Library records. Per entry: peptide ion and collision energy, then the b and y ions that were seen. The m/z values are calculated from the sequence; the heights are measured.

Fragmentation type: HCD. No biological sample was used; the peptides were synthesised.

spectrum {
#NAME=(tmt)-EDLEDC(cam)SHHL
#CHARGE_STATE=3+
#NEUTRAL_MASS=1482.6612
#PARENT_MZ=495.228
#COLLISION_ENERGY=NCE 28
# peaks
132.102 ... 7 y1
203.614 ... 4 y3++
269.161 ... 31 y2
327.145 ... 20 y5++
359.213 ... 11 b1
384.658 ... 30 y6++
406.220 ... 12 y3
449.180 ... 7 y7++
474.240 ... 99 b2
493.252 ... 24 y4
587.324 ... 100 b3
653.282 ... 23 y5
676.791 ... 11 b9++
716.366 ... 38 b4
768.309 ... 59 y6
831.393 ... 23 b5
897.352 ... 12 y7
}

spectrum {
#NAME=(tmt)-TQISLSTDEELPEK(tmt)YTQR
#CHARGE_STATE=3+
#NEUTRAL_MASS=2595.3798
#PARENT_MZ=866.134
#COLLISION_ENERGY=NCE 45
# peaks
175.119 ... 52 y1
303.178 ... 7 y2
331.218 ... 50 b1
404.225 ... 9 y3
459.276 ... 100 b2
462.777 ... 5 y5++
567.289 ... 11 y4
572.361 ... 54 b3
575.825 ... 9 y7++
632.367 ... 7 y8++
659.393 ... 71 b4
761.409 ... 3 y10++
772.477 ... 23 b5
859.509 ... 13 b6
924.546 ... 9 y5
960.556 ... 4 b7
1053.589 ... 5 y6
1075.583 ... 23 b8
1150.642 ... 30 y7
1204.626 ... 10 b9
1263.726 ... 8 y8
1333.668 ... 6 b10
1392.768 ... 4 y9
1446.753 ... 2 b11
1521.811 ... 4 y10
}

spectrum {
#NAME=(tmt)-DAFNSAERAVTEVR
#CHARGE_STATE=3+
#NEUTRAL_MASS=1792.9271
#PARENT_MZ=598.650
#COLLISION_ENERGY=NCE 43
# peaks
175.119 ... 84 y1
274.187 ... 100 y2
345.197 ... 25 b1
403.230 ... 6 y3
415.746 ... 9 y7++
416.234 ... 36 b2
504.278 ... 12 y4
559.302 ... 2 y10++
560.783 ... 14 b8++
563.303 ... 28 b3
596.301 ... 7 b9++
603.346 ... 11 y5
645.836 ... 5 b10++
674.383 ... 27 y6
677.346 ... 23 b4
689.857 ... 3 y12++
696.359 ... 7 b11++
725.376 ... 18 y13++
760.881 ... 17 b12++
764.378 ... 14 b5
810.415 ... 3 b13++
835.415 ... 8 b6
964.457 ... 6 b7
}

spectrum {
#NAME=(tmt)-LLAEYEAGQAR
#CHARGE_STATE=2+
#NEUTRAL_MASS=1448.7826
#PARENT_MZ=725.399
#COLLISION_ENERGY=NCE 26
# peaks
175.119 ... 47 y1
246.156 ... 6 y2
343.254 ... 100 b1
374.215 ... 4 y3
431.236 ... 6 y4
456.338 ... 55 b2
502.273 ... 66 y5
527.375 ... 27 b3
631.316 ... 8 y6
656.418 ... 41 b4
794.379 ... 29 y7
819.481 ... 11 b5
923.422 ... 18 y8
948.524 ... 28 b6
994.459 ... 23 y9
1019.561 ... 8 b7
1107.543 ... 21 y10
}

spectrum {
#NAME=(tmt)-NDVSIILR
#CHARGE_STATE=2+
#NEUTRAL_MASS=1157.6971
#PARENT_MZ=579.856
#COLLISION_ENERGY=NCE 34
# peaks
175.119 ... 100 y1
288.203 ... 8 y2
344.213 ... 13 b1
401.287 ... 5 y3
459.240 ... 72 b2
514.371 ... 3 y4
558.308 ... 14 b3
601.403 ... 11 y5
645.341 ... 34 b4
700.472 ... 61 y6
758.425 ... 61 b5
815.499 ... 12 y7
871.509 ... 50 b6
984.593 ... 21 b7
}